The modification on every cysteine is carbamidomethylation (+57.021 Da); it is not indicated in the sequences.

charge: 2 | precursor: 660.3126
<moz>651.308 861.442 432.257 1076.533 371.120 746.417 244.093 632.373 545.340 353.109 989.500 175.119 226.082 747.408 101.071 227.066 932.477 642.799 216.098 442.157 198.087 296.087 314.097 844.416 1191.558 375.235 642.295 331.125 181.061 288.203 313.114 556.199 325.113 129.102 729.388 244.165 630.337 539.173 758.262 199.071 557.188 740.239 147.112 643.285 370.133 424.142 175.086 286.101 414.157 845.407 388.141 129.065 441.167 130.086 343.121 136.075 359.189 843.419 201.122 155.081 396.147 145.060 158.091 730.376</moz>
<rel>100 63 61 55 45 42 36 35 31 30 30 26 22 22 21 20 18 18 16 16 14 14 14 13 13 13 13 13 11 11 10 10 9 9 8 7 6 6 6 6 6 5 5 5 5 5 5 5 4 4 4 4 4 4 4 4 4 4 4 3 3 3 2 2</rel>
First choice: QDSGADNSLGSIR (prob. 99%)
Modifications: none
Molecular formula: C51H86N18O23
Calculated monoisotopic mass: 1318.6113 Da
Error: -0.5 ppm
Intensity explained: 76%
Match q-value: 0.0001
Annotation: y1 = 175.119; y2 = 288.203; y3 = 375.235; y4 = 432.257; y5 = 545.340; y6 = 632.373; y7 = 746.417; y8 = 861.442; y9 = 932.477; y10 = 989.500; y11 = 1076.533; y12 = 1191.558; b2 = 244.093; b3 = 331.125; y1-NH3 = 158.091; y7-NH3 = 729.388; y8-NH3 = 844.416; b2-H2O = 226.082; b2-NH3 = 227.066; b3-H2O = 313.114; b3-NH3 = 314.097; b4-H2O = 370.133; b4-NH3 = 371.120; b5-NH3 = 442.157; b6-H2O = 556.199; b6-NH3 = 557.188; b8-NH3 = 758.262; a1 = 101.071; a2 = 216.098; parent-H2O^2 = 651.308; internal-GA = 129.065; internal-SG = 145.060; internal-SL = 201.122

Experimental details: The sample originates from Methylocystis hydrogenophila. The sample: strain: SC2; material: cells. The protease used was trypsin. The spectra were recorded on Q Exactive.